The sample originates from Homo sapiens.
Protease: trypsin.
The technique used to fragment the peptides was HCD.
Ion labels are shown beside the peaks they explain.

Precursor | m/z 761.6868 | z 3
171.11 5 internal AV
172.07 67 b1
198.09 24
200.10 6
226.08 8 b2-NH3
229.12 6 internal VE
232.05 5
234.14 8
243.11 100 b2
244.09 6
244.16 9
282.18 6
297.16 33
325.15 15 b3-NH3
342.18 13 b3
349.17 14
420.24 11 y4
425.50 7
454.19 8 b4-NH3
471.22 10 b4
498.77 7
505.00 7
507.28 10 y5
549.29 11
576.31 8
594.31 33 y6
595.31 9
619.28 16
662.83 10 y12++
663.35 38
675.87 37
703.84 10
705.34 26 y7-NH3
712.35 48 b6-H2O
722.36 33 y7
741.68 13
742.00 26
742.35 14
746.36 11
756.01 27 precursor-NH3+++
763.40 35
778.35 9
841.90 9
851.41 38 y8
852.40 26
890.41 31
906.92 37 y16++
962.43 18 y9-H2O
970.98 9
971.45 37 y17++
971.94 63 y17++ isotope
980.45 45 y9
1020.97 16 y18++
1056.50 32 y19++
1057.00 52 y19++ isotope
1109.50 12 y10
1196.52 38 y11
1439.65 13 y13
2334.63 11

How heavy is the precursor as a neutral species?
2282.039 Da = 3 × (m/z − 1.00728).

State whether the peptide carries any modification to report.
Yes. To be listed: carbamylation on the N-terminus.

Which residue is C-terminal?
That is lysine (K).

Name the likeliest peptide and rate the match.
(+43.01)-QAVEMKNDKSEEEQSSSSVK 99%

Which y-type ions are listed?
y4, y5, y6, y7, y8, y9, y10, y11, y12, y13, y16, y17, y18 and y19.

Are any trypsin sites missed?
Yes, 2; the enzyme did not cut after K6 and K9.

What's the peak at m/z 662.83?
mz=662.83; ion=y12++; description=the last 12 residues (KSEEEQSSSSVK), charge 2+

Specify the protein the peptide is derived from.
Heterogeneous nuclear ribonucleoproteins C1/C2 (HNRNPC, P07910), residues 224 to 243.